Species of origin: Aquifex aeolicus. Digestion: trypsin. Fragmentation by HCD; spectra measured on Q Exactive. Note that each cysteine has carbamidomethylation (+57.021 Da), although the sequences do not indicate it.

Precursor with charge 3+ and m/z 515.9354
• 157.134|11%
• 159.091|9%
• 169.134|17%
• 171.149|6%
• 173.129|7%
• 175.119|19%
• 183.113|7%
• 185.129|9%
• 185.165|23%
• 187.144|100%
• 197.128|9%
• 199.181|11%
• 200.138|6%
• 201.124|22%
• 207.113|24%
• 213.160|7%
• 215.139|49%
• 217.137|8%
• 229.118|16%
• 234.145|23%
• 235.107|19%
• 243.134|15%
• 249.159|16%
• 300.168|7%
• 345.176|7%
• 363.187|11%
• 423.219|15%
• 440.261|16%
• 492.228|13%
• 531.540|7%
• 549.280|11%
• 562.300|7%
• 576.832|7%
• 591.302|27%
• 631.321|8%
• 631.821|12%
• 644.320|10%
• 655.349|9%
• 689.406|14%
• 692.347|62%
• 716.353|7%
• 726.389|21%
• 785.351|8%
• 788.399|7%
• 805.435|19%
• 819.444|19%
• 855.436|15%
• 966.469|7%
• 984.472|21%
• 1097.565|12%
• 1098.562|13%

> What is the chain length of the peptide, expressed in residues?
Peptide length = 14 residues.

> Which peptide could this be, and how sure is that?
TLAYLEEAGNHLSK, probability 99%

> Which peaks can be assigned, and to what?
{"187.144": "a2", "197.128": "b2-18", "215.139": "b2", "234.145": "y2", "549.280": "y10^2+", "655.349": "y6", "726.389": "y7", "855.436": "y8", "966.469": "y9-18", "984.472": "y9", "1097.565": "y10", "1098.562": "y10 isotope"}

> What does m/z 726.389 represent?
m/z 726.389 = y7; the last 7 residues (AGNHLSK), charge 1+.

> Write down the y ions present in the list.
y2, y6, y7, y8, y9 and y10.

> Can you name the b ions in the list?
b2.